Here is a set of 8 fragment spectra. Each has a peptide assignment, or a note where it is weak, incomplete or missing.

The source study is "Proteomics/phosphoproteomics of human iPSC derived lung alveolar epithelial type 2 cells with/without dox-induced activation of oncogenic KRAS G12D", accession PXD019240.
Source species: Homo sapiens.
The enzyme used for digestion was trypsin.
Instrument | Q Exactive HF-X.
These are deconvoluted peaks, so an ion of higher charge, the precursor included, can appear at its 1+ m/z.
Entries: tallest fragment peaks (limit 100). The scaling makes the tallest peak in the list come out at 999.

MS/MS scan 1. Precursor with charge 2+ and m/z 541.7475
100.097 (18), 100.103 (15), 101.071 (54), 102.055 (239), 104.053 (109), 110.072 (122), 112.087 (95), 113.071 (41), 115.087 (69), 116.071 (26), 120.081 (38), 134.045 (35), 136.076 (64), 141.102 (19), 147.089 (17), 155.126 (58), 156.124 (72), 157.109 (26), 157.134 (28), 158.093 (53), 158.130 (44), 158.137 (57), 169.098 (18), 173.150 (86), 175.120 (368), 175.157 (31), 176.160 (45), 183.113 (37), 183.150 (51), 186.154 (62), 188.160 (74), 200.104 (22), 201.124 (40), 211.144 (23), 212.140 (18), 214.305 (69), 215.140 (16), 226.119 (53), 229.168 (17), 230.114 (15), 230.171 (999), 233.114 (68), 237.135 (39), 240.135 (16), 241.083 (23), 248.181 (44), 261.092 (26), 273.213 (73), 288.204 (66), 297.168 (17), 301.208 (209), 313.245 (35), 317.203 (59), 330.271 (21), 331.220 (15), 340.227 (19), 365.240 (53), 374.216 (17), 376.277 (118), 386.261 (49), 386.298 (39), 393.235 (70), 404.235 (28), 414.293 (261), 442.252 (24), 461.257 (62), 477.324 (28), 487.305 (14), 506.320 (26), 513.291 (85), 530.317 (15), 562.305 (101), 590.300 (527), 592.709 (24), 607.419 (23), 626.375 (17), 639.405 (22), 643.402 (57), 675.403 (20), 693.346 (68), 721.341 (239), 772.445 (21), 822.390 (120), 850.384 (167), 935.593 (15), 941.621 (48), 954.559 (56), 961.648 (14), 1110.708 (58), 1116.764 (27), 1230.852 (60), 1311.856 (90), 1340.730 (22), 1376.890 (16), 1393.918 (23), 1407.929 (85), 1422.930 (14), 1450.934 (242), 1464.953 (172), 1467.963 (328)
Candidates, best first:
1. [+229.1629]-SSGEMEVD: 85%
Molecular formula: C40[13C]4H72N9[15N]O19S
Precursor neutral mass: 1081.480 Da
Stretches of unproven order: none
Peak annotations:
immonium E 102.06
immonium M 104.05
y1 134.05
intact tag 230.17
y2 233.11
b1 317.20
b2 404.24
b3 461.26
a4 562.31
b4 590.30
a5 693.35
b5 721.34
a6 822.39
b6 850.38

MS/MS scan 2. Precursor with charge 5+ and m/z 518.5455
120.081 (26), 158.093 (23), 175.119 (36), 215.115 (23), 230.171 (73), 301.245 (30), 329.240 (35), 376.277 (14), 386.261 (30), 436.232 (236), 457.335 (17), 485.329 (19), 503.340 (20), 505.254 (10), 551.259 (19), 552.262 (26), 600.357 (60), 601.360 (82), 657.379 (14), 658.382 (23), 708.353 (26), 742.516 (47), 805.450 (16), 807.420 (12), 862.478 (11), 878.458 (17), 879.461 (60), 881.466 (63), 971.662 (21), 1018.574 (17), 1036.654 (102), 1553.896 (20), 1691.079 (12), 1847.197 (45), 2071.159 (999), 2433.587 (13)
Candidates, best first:
1. [+229.1629]-GK[+229.1629]K[+229.1629]YK[+229.1629]PLDLRPK[+229.1629]: 50%
Precursor neutral mass: 2587.691 Da
Peak annotations:
intact tag 230.17
y1 376.28
y4 742.52
b8 1847.20

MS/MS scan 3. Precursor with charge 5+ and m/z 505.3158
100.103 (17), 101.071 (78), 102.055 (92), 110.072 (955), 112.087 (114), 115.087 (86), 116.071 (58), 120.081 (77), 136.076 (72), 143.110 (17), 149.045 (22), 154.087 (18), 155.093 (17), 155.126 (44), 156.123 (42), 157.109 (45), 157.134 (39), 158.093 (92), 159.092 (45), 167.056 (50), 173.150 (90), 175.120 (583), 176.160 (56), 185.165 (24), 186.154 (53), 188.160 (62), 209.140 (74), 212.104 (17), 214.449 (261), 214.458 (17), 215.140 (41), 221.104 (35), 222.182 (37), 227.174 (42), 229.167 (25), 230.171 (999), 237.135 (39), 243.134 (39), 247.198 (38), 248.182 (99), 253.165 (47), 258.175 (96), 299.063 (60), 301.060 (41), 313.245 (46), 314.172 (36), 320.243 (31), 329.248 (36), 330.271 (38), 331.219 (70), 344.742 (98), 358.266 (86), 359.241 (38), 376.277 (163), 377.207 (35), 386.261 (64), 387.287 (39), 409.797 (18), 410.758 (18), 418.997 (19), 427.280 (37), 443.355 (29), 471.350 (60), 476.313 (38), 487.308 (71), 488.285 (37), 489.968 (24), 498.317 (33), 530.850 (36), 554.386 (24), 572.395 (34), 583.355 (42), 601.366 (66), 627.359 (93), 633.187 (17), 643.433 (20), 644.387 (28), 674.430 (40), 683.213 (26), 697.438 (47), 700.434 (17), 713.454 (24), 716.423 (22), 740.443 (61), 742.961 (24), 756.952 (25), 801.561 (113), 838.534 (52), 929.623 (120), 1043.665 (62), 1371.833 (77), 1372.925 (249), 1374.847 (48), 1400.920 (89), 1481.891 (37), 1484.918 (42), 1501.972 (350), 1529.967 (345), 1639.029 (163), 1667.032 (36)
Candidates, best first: unknown
Precursor neutral mass: 2521.543 Da

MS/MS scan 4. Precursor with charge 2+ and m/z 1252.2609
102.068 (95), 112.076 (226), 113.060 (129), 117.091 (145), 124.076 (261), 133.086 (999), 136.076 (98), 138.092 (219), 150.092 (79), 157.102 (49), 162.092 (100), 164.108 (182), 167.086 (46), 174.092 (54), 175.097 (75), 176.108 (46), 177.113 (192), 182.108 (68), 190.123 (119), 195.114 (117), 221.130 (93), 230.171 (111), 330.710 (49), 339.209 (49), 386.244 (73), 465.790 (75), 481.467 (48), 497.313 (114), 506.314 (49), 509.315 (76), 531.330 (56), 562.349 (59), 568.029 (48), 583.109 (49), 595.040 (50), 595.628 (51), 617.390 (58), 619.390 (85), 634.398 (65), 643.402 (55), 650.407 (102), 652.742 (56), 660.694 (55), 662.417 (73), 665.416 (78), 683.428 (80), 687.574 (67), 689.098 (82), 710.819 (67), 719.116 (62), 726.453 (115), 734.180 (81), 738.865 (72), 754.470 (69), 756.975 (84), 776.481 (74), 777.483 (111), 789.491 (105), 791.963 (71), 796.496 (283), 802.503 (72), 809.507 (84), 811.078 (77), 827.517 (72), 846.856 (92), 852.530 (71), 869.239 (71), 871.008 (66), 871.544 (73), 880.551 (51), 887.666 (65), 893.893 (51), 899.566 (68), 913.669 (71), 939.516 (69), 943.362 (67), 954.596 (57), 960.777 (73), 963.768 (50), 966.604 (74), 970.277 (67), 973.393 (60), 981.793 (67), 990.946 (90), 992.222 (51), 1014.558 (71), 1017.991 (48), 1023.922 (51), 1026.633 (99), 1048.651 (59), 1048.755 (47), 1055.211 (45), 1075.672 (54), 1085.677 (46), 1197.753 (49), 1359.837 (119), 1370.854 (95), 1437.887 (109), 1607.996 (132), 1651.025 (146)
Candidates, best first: unassigned
Precursor neutral mass: 2502.507 Da

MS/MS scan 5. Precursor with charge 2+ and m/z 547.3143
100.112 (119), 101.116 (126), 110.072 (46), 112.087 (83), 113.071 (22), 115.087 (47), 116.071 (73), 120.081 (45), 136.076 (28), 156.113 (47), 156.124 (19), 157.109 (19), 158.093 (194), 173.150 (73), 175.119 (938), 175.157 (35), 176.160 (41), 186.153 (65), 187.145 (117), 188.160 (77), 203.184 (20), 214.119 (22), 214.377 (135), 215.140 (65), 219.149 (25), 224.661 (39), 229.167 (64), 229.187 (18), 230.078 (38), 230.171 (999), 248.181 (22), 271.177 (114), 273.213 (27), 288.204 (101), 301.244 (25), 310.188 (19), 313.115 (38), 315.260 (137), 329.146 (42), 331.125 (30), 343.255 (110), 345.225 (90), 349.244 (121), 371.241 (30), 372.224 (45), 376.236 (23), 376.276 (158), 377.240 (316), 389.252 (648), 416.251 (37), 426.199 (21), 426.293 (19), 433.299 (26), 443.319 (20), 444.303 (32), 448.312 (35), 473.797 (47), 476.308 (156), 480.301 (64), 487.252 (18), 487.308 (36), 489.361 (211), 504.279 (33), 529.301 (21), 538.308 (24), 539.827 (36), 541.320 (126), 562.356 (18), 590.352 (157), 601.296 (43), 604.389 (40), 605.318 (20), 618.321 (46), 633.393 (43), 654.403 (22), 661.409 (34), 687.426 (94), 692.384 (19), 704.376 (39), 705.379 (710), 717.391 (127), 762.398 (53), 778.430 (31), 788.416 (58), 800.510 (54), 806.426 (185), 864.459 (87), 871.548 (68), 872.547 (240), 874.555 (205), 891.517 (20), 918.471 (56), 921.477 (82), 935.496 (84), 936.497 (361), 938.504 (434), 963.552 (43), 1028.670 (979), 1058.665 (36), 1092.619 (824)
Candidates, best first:
1. [+229.1629]-FVNDTLR: 90%
Molecular formula: C46[13C]4H81N12[15N]O14
Precursor neutral mass: 1092.614 Da
Stretches of unproven order: none
Peak annotations:
immonium R-NH3 112.09
immonium F 120.08
y1-H2O 157.11
y1-NH3 158.09
y1 175.12
intact tag 230.17
y2-NH3 271.18
y2 288.20
internal-NDT-H2O 313.12
internal-VND 329.15
internal-NDT 331.13
a1 349.24
y3-H2O 371.24
y3-NH3 372.22
b1 377.24
y3 389.25
a2 448.31
b2 476.31
y4-NH3 487.25
y4 504.28
precursor-H2O++ 538.31
a3 562.36
b3 590.35
y5-NH3 601.30
y5 618.32
b4 705.38
y6 717.39
a5 778.43
b5-H2O 788.42
b5 806.43

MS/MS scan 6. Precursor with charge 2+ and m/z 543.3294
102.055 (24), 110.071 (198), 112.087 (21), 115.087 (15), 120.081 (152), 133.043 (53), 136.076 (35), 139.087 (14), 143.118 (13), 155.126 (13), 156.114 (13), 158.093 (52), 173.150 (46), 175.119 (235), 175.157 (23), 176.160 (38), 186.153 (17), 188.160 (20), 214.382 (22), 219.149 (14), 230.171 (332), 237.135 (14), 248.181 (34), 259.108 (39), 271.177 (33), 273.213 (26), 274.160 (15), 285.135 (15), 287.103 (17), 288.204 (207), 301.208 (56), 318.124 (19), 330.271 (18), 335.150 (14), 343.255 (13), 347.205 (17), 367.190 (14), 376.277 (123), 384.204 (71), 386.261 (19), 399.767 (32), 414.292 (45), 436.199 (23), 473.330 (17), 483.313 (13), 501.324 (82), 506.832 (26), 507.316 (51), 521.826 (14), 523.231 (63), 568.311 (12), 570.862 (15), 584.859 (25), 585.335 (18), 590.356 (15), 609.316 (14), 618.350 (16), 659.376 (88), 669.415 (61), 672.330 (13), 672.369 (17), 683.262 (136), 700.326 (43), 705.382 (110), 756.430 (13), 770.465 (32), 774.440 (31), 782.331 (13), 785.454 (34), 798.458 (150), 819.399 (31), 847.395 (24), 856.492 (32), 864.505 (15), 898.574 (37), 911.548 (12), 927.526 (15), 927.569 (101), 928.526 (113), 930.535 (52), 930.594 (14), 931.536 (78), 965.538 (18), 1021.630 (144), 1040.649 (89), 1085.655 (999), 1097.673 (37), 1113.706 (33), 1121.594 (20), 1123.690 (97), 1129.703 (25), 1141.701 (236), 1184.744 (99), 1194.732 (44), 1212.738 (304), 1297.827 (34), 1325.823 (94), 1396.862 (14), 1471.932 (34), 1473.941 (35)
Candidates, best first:
1. [+229.1629]-ALSPAELR: 75%
Precursor neutral mass: 1084.644 Da
Peak annotations:
immonium E 102.06
immonium R-NH3 112.09
y1-NH3 158.09
y1 175.12
intact tag 230.17
y2-NH3 271.18
a1 273.21
y2 288.20
b1 301.21
b2 414.29
a3 473.33
b3-H2O 483.31
b3 501.32
y5-NH3 568.31
y5 585.34
b5 669.42
y6 672.37
a6 770.47
y7 785.45
b6 798.46
b7 911.55
precursor 1085.66

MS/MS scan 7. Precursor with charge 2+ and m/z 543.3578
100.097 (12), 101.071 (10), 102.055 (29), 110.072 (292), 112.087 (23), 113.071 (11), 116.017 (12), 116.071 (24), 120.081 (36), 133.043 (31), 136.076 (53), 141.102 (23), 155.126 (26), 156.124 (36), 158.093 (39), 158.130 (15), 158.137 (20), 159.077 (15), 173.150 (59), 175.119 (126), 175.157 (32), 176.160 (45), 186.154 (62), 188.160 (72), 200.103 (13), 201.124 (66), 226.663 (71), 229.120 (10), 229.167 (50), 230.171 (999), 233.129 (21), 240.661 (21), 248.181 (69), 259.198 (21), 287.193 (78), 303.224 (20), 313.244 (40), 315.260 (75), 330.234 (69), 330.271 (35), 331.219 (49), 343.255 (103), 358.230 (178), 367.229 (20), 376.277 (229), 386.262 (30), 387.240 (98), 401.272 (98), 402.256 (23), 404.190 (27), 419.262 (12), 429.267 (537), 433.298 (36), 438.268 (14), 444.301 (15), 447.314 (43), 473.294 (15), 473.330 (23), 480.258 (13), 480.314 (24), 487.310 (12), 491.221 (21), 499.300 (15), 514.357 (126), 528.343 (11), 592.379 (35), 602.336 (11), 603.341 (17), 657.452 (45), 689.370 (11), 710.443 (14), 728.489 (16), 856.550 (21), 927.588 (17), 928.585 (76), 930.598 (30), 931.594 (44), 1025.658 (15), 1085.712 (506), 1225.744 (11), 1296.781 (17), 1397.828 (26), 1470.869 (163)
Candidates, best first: unassigned
Precursor neutral mass: 1084.701 Da

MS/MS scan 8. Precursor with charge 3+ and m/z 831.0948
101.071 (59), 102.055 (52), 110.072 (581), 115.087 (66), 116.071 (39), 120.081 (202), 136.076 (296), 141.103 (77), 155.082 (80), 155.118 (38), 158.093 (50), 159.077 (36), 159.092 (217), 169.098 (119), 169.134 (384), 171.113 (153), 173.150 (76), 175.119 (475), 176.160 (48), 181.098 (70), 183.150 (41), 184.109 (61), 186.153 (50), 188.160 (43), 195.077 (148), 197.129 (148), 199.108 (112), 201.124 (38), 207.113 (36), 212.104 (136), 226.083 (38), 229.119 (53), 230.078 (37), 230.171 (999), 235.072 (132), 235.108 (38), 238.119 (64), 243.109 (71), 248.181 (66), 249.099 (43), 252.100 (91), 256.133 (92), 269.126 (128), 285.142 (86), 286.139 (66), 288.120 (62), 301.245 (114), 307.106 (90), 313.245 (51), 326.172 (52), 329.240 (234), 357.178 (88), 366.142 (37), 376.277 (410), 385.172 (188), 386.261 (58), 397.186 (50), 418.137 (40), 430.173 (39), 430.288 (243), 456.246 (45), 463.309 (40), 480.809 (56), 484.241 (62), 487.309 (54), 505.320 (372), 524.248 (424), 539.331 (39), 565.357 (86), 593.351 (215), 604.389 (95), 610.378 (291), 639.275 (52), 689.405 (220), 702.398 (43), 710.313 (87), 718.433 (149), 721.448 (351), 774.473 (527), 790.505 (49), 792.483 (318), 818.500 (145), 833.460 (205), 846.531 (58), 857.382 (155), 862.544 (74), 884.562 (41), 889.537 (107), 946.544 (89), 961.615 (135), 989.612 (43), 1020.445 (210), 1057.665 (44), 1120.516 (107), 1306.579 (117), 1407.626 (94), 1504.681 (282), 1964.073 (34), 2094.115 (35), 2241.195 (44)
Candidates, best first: no peptide assigned
Precursor neutral mass: 2490.263 Da